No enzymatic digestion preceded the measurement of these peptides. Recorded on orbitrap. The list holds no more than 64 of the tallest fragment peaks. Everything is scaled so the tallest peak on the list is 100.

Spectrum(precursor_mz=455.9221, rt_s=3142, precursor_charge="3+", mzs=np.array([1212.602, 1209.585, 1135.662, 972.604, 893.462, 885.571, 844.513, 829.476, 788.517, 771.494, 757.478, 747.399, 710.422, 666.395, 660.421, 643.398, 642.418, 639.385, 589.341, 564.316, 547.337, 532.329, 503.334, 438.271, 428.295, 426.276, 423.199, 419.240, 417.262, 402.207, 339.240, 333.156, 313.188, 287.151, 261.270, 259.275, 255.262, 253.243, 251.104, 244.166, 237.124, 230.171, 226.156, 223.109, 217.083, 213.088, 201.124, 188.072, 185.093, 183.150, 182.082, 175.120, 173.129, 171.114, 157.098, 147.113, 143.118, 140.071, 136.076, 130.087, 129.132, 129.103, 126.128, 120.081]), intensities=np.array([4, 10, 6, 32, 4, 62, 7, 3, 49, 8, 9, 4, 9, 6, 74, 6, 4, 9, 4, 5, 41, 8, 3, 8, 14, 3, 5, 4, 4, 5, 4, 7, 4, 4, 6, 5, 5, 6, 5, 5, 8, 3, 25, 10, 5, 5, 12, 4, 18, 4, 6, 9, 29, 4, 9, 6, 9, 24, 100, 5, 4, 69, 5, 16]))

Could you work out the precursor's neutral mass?
1364.744 Da, from (m/z − 1.00728) × 3.

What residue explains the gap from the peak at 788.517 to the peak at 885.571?
The residue matching the gap of 97.054 is proline (P), residue mass 97.053.

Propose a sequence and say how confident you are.
ETYSPKIFRPK (99%)

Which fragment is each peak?
imm F 120.081, y1-H2O 129.103, y1-NH3 130.087, imm Y 136.076, y1 147.113, SP-CO internal 157.098, SP internal 185.093, b2-H2O 213.088, YS-CO internal 223.109, y2-H2O 226.156, y2 244.166, YS internal 251.104, SPK internal 313.188, PKI internal 339.240, IFR internal 417.262, SPKI internal 426.276, y4 547.337, y5-NH3 643.398, y5 660.421, y6-NH3 771.494, y6 788.517, y7 885.571, y8 972.604, y9 1135.662

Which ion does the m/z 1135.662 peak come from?
m/z 1135.662 is labelled y9, which refers to the last 9 residues (YSPKIFRPK), charge 1+.